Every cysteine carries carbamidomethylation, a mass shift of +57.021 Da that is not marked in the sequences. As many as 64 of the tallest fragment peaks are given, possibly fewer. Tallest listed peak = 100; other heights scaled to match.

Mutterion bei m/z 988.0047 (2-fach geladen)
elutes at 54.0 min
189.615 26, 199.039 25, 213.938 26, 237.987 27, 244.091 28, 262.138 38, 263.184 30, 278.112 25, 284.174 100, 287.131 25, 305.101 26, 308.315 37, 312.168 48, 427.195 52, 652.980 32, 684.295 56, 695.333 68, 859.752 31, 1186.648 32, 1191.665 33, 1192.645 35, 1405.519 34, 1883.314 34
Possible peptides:
* [+26.0157]-VWDQEVSIALLSAQFDK, probability 40%
* another sequence or form, probability 60%
Observed mass: 1973.995 Da
Identified fragments:
189.615 26 (?), 199.039 25 (?), 213.938 26 (?), 237.987 27 (?), 244.091 28 (int(DQ)), 262.138 38 (y2), 263.184 30 (?), 278.112 25 (?), 284.174 100 (a2), 287.131 25 (int(SAQ)), 305.101 26 (?), 308.315 37 (?), 312.168 48 (b2), 427.195 52 (b3), 652.980 32 (?), 684.295 56 (b5), 695.333 68 (y6), 859.752 31 (?), 1186.648 32 (?), 1191.665 33 (?), 1192.645 35 (y11), 1405.519 34 (?), 1883.314 34 (?)

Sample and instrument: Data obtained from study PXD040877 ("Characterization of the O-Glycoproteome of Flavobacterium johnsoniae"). Species of origin: Flavobacterium johnsoniae UW101. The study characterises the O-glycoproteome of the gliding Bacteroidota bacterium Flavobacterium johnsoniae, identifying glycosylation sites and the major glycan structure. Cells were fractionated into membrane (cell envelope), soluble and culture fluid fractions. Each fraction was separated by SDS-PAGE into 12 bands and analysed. Recorded for this sample: strain: UW101; material: soluble fraction; extract: SDS-PAGE gel bands, trypsin digest. The proteins were cleaved with trypsin. The data come from Orbitrap Fusion Lumos.